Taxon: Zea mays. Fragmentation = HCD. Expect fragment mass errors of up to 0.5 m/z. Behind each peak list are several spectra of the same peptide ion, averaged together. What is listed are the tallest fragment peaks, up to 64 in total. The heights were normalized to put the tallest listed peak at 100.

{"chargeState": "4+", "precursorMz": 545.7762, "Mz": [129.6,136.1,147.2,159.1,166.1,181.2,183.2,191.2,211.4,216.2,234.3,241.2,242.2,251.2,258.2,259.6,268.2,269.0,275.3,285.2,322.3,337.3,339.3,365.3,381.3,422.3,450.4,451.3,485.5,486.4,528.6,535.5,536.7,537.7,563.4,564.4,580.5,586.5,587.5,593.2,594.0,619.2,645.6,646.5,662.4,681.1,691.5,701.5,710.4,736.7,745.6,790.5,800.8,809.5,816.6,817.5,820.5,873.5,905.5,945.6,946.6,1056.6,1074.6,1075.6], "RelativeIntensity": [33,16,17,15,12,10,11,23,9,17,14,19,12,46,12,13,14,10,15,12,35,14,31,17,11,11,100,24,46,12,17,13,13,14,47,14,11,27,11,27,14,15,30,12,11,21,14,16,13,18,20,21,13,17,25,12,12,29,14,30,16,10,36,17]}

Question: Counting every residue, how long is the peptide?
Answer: Length: 19 residues.

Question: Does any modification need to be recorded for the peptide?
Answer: No modifications to list.

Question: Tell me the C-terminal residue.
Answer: Lysine, K.

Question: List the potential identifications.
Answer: IHAQIQEASQEEDDTPLKK (very strong)

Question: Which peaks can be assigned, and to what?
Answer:
b4: 450.4
b5: 563.4
b2: 251.2
y4: 485.5
y9: 1074.6
b3: 322.3
y11^2+: 645.6
y8: 945.6
y5: 586.5
y7: 816.6
b4 isotope: 451.3
y12^2+: 681.1
y13^2+: 745.6
y14^2+: 809.5
y1: 147.2
y9 isotope: 1075.6
y6: 701.5
y8 isotope: 946.6
y2: 275.3
b5 isotope: 564.4
b6: 691.5
y4 isotope: 486.4
b7: 820.5
y7 isotope: 817.5
y5 isotope: 587.5
a4: 422.3

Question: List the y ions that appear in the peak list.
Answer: y1, y2, y4, y5, y6, y7, y8, y9, y11, y12, y13 and y14.